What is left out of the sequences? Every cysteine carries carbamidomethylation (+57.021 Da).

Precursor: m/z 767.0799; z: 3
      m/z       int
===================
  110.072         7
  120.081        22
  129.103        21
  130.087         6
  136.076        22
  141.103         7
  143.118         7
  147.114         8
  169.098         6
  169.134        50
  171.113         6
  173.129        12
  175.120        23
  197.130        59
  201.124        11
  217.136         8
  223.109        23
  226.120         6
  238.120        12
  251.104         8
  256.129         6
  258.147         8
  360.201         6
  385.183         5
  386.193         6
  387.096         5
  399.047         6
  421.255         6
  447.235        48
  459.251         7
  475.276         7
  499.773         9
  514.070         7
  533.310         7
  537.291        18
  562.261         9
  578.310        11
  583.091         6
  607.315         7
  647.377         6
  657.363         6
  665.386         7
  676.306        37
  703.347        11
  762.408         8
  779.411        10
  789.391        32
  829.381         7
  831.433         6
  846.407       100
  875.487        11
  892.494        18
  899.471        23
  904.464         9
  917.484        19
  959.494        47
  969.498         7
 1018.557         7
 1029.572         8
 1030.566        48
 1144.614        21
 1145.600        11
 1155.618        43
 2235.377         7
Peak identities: y1 = 175.120 | y4 = 360.201 | y5 = 447.235 | y6 = 562.261 | y7 = 676.306 | y8 = 789.391 | y9 = 846.407 | y10 = 959.494 | y12 = 1155.618 | y12++ = 578.310 | b6 = 703.347 | b8 = 917.484 | b10++ = 537.291 | b11 = 1144.614 | y8-H2O++ = 386.193 | y9-NH3 = 829.381 | b8-H2O = 899.471 | b9-H2O++ = 499.773 | int AP-CO = 141.103 | int IG-CO = 143.118 | int AP = 169.098 | int PV-CO = 169.134 | int IG = 171.113 | int TV-CO = 173.129 | int PV = 197.130 | int TV = 201.124 | int GAP = 226.120 | int TVG = 258.147
ID: KIM[+15.9949]DQAITVGAPVIGLNDSGGAR
Match confidence: confident
Mods: oxidation on M3
Monoisotopic mass: 2298.2002 Da
Error: +7.7 ppm
Matched intensity: 63%
Cleavages seen: 12 of 22
Source protein: Propionyl-CoA carboxylase beta chain, mitochondrial (PCCB, P05166)
Observed mass: 2298.218 Da

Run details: Species of origin: Homo sapiens. Fragmentation = HCD.